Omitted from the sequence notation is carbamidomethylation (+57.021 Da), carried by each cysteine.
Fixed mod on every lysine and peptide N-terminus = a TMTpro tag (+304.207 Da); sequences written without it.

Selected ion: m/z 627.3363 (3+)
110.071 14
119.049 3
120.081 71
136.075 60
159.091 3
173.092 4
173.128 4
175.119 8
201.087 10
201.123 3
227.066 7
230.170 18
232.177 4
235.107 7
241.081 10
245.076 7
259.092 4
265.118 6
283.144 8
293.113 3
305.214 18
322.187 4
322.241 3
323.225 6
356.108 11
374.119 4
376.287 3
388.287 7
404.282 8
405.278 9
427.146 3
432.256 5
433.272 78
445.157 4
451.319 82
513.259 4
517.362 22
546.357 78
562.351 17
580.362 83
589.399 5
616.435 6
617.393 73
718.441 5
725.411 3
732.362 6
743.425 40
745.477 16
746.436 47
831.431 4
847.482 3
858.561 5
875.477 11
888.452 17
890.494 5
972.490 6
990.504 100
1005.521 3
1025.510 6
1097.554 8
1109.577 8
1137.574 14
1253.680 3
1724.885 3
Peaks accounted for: 451.319 (y1 +K), 580.362 (y2 +E), 743.425 (y3 +Y), 890.494 (y4 +F), 1005.521 (y5 +D), 433.272 (b1 +Q), 546.357 (b2 +I), 617.393 (b3 +A), 746.436 (b4 +E), 875.477 (b5 +E), 990.504 (b6 +D), 1137.574 (b7 +F), 562.351 (y2-H2O), 725.411 (y3-H2O), 972.490 (b6-H2O), 405.278 (a1), 589.399 (a3), 718.441 (a4), 847.482 (a5), 1109.577 (a7), 173.092 (int. AE-CO), 201.087 (int. AE), 227.066 (int. ED-H2O), 241.081 (int. EE-H2O), 245.076 (int. ED), 259.092 (int. EE), 265.118 (int. YE-CO), 293.113 (int. YE), 356.108 (int. EED-H2O), 374.119 (int. EED), 445.157 (int. AEED), 120.081 (imm. F), 136.075 (imm. Y), 305.214 (cleaved tag)
Hits:
#1 QIAEEDFYEK (0.99)
Modifications: only the fixed ones | Molecular formula: C73[13C]14H132N14[15N]4O27 | Monoisotopic mass: 1878.9860 Da | Precursor mass error: +0.5 ppm | Explained intensity: 81% | Species: Mus musculus | Precursor neutral mass: 1878.987 Da | Order taken from the database: none

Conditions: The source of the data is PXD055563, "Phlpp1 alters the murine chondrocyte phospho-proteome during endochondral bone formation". Sample species: Mus musculus. Recorded for this sample: material: chondrocytes; extract: total protein (unenriched); fraction: 05. The protease here was trypsin. Run on Orbitrap Fusion Lumos.